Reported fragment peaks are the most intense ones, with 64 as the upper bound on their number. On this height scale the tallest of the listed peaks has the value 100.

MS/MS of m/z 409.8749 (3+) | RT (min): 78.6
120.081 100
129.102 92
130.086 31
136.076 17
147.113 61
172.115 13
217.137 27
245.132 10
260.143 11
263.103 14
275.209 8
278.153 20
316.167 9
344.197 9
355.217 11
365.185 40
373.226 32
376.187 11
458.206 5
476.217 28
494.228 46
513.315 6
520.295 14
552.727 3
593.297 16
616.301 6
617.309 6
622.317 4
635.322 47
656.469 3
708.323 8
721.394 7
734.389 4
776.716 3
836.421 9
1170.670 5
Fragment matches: 120.081 [imm(F)], 129.102 [y1-18], 147.113 [y1], 635.322 [b5], 494.228 [y4], 365.185 [y3], 373.226 [b3], 130.086 [y1-17], 476.217 [y4-18], 217.137 [int. MI-28], 278.153 [y2], 593.297 [y5], 520.295 [b4], 263.103 [int. FD], 260.143 [b2], 376.187 [int. IFD], 355.217 [b3-18], 245.132 [int. MI], 708.323 [y6], 617.309 [b5-18], 734.389 [b6]
First choice: KMIFDVESMK - 0.99
Monoisotopic mass: 1226.6039 Da; Intensity explained: 86%; Backbone bonds with an ion: 8 of 9; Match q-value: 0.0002; Protein match: Poly [ADP-ribose] polymerase 1 (PARP1, P09874); Organism: Homo sapiens; Peptide ends: one end was not made by the enzyme; Stretches of unproven order: K1-M2

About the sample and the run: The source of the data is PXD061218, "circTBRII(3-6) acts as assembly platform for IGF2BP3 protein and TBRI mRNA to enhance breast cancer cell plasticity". Source organism: Homo sapiens. Sample conditions: strain: MDA-MB-231; material: cell lysate; extract: RNA pull-down with biotinylated antisense probe, on-bead tryptic digest. Protease used: trypsin. Which instrument and fragmentation? Orbitrap Exploris 480 and HCD.